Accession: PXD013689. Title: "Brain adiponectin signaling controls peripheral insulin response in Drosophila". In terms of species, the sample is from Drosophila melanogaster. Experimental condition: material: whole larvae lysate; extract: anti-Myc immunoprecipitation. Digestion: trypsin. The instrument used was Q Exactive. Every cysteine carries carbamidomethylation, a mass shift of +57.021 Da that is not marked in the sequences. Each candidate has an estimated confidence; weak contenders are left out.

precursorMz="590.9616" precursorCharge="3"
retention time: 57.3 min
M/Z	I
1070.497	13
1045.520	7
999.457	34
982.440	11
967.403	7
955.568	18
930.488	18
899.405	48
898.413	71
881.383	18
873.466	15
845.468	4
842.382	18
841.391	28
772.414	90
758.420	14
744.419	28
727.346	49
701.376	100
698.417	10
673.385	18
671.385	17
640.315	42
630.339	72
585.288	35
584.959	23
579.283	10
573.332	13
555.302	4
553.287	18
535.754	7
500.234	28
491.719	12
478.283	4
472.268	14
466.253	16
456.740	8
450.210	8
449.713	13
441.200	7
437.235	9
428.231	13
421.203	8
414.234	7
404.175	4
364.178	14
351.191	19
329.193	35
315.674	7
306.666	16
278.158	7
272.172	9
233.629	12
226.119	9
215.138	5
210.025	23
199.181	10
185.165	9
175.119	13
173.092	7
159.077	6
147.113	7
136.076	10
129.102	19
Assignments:
m/z 159.077: int. TG
m/z 173.092: int. AT
m/z 175.119: y(1)
m/z 215.138: int. LT
m/z 233.629: y(4)^2
m/z 272.172: y(2)
m/z 278.158: b(5)-18^2
m/z 306.666: b(6)-18^2
m/z 315.674: b(6)^2
m/z 329.193: y(3)
m/z 351.191: b(7)^2
m/z 364.178: y(7)^2
m/z 421.203: y(8)^2
m/z 428.231: b(9)-18^2
m/z 437.235: b(9)^2
m/z 441.200: y(9)-17^2
m/z 449.713: y(9)^2
m/z 456.740: b(10)-18^2
m/z 466.253: y(4)
m/z 472.268: b(4)
m/z 491.719: y(10)-17^2
m/z 500.234: y(10)^2
m/z 535.754: y(11)^2
m/z 553.287: y(5)
m/z 555.302: b(5)-18
m/z 584.959: precursor-18^3
m/z 585.288: precursor-17^3
m/z 630.339: b(6)
m/z 640.315: y(6)
m/z 673.385: a(7)
m/z 701.376: b(7)
m/z 727.346: y(7)
m/z 744.419: a(8)
m/z 772.414: b(8)
m/z 841.391: y(8)
m/z 845.468: a(9)
m/z 873.466: b(9)
m/z 881.383: y(9)-17
m/z 898.413: y(9)
m/z 930.488: b(10)
m/z 982.440: y(10)-17
m/z 999.457: y(10)
m/z 1070.497: y(11)
Top hit: RMALTGAATGNSSSHGPR
P(correct): 99%
PTMs: none
Formula: C70H119N27O25S
Mass error: +2.2 ppm
Explained intensity: 78%
Backbone bonds with an ion: 13 of 17
Protein: Protein smoothened (smo, P91682)
Taxon: Drosophila melanogaster
Precursor neutral mass: 1769.863 Da
Order not shown by the fragments: R1-L4, T5-G6